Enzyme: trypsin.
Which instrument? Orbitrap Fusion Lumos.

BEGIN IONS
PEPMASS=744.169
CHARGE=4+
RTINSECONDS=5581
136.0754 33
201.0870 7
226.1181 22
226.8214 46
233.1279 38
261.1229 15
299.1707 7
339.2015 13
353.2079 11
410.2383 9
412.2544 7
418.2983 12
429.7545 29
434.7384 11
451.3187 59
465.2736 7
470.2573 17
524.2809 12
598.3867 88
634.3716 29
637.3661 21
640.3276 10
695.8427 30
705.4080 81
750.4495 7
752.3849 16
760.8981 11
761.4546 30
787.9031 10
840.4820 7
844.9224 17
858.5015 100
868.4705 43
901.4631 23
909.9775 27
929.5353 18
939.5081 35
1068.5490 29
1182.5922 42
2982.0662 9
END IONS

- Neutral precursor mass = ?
  Multiplying (m/z − 1.00728) by 4 gives a neutral mass of 2972.647 Da.

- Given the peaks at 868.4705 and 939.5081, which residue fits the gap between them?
  Measured gap 71.0376 versus residue mass 71.0371: a match to alanine (A).

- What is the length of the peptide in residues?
  The peptide has 21 residues.

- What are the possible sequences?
  1. [TMTpro]-ITDAYAENPQIANLLLAPYFK[TMTpro] (99%)

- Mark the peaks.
  y(1) (451.3187); y(2) (598.3867); y(3) (761.4546); y(4) (858.5015); y(4)^2+ (429.7545); y(5) (929.5353); y(5)^2+ (465.2736); b(1) (418.2983); b(3) (634.3716); b(4) (705.4080); b(5) (868.4705); b(6) (939.5081); b(7) (1068.5490); b(8) (1182.5922); a(5) (840.4820); int AE (201.0870); int PQ (226.1181); int PY-CO (233.1279); int PY (261.1229); int IAN (299.1707); int PQI (339.2015); int PQIA (410.2383); int IANL (412.2544); int PQIAN (524.2809); int PQIANL (637.3661); immonium Y (136.0754)

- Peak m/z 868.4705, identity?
  That peak, m/z 868.4705, is b(5): the first 5 residues (ITDAY), charge 1+.

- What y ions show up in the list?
  y1, y2, y3, y4 and y5.